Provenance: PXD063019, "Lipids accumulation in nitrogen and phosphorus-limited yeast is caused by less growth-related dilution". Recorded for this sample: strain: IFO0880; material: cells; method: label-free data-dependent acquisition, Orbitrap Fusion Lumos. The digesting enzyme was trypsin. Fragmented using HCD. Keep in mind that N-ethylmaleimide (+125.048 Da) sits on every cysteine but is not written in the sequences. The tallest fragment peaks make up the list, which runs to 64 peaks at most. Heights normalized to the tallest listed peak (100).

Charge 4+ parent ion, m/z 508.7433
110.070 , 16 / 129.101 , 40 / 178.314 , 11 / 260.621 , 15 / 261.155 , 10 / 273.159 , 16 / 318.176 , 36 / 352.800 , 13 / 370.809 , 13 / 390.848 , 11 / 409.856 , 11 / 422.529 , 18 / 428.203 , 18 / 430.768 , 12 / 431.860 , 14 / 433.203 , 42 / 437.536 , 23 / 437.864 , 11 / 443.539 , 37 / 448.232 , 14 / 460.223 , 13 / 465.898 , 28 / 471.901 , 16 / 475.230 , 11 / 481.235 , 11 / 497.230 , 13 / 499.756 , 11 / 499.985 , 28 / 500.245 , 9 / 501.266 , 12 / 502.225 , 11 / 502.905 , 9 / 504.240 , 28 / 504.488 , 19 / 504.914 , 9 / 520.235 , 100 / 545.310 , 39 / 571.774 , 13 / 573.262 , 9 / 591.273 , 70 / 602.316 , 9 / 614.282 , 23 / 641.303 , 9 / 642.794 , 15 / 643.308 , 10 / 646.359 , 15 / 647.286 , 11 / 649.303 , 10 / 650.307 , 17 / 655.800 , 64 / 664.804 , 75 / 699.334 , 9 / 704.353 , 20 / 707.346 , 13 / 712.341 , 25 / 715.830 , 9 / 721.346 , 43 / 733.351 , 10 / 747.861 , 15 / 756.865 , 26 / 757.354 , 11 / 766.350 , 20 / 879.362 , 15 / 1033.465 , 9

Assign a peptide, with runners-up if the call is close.
KGDTVTMHYHGTLASN[+0.9840]GNK (confidence 0.99)

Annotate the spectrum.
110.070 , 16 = imm H / 129.101 , 40 = y1-H2O / 178.314 , 11 = unassigned / 260.621 , 15 = y5++ / 261.155 , 10 = y2 / 273.159 , 16 = a3 / 318.176 , 36 = y3 / 352.800 , 13 = unassigned / 370.809 , 13 = unassigned / 390.848 , 11 = b10+++ / 409.856 , 11 = b11+++ / 422.529 , 18 = unassigned / 428.203 , 18 = unassigned / 430.768 , 12 = unassigned / 431.860 , 14 = unassigned / 433.203 , 42 = y4 / 437.536 , 23 = unassigned / 437.864 , 11 = unassigned / 443.539 , 37 = b12+++ / 448.232 , 14 = unassigned / 460.223 , 13 = unassigned / 465.898 , 28 = unassigned / 471.901 , 16 = unassigned / 475.230 , 11 = unassigned / 481.235 , 11 = b13+++ / 497.230 , 13 = unassigned / 499.756 , 11 = unassigned / 499.985 , 28 = unassigned / 500.245 , 9 = y10++ / 501.266 , 12 = b5 / 502.225 , 11 = y5-H2O / 502.905 , 9 = unassigned / 504.240 , 28 = precursor-H2O++++ / 504.488 , 19 = precursor-NH3++++ / 504.914 , 9 = b14+++ / 520.235 , 100 = y5 / 545.310 , 39 = unassigned / 571.774 , 13 = unassigned / 573.262 , 9 = y6-H2O / 591.273 , 70 = y6 / 602.316 , 9 = b6 / 614.282 , 23 = b11++ / 641.303 , 9 = y12-H2O++ / 642.794 , 15 = unassigned / 643.308 , 10 = unassigned / 646.359 , 15 = unassigned / 647.286 , 11 = unassigned / 649.303 , 10 = unassigned / 650.307 , 17 = y12++ / 655.800 , 64 = b12-H2O++ / 664.804 , 75 = b12++ / 699.334 , 9 = unassigned / 704.353 , 20 = y7 / 707.346 , 13 = unassigned / 712.341 , 25 = b13-H2O++ / 715.830 , 9 = y13++ / 721.346 , 43 = b13++ / 733.351 , 10 = b7 / 747.861 , 15 = b14-H2O++ / 756.865 , 26 = b14++ / 757.354 , 11 = unassigned / 766.350 , 20 = y14++ / 879.362 , 15 = unassigned / 1033.465 , 9 = unassigned